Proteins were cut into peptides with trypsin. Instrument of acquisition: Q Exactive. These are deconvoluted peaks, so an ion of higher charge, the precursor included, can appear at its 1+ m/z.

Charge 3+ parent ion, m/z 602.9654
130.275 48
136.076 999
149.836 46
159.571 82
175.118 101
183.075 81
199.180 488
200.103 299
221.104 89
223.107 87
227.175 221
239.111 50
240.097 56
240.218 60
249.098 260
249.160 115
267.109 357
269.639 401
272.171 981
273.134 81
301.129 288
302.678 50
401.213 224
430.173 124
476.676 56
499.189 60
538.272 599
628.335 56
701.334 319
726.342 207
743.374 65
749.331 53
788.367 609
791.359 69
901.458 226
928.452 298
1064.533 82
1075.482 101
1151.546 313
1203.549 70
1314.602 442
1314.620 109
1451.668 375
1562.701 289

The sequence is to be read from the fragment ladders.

Precursor neutral mass is 1805.874 Da (m/z 602.9654, charge state 3+).

The y series goes from the C-terminus, and its starting value is water plus a proton (19.018):
y1 175.118: +156.100 = R
y2 272.171: +97.053 = P
y3 401.213: +129.042 = E
y4 538.272: +137.059 = H
y5 701.334: +163.062 = Y
y6 788.367: +87.033 = S
y7 901.458: +113.091 = L/I
y9 1151.546: +250.088 = a mass that would fit S + Y
y10 1314.620: +163.074 = Y
y11 1451.668: +137.048 = H
What remains between the final y ion and the whole peptide (MH+)? 355.21 = an open gap

b series, read from the N-terminus, beginning at a proton (1.007):
b2 227.175: +226.168 = perhaps L/I + L/I
b ion 743.374: +516.199 = an open gap

The complement of y 1451.668 lies 129.05 from b 227.175: E
The complement of y 1151.546 lies 87.03 from b 743.374: S
The complement of y 901.458 lies 163.06 from b 743.374: Y

Result: {226.168}EHYSYLSYHEPR, incomplete where a mass is shown. Mass does not tell L from I, so L stands for either.

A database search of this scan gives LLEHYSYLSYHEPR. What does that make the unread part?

226.168: LL, 226.168 by calculation
Its calculated mass is 1805.874 Da, and the precursor gives 1805.874.

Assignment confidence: near certain, 99%
Matched peaks:
* 175.118 = y1
* 272.171 = y2
* 401.213 = y3
* 538.272 = y4
* 269.639 = y4^2
* 701.334 = y5
* 788.367 = y6
* 901.458 = y7
* 1151.546 = y9
* 1314.620 = y10
* 1451.668 = y11
* 726.342 = y11^2
* 227.175 = b2
* 743.374 = b6
* 1562.701 = y12-18
* 199.180 = a2
* 249.098 = internal-EH-18
* 267.109 = internal-EH
* 273.134 = internal-HY-28
* 301.129 = internal-HY
* 430.173 = internal-EHY
* 136.076 = immonium Y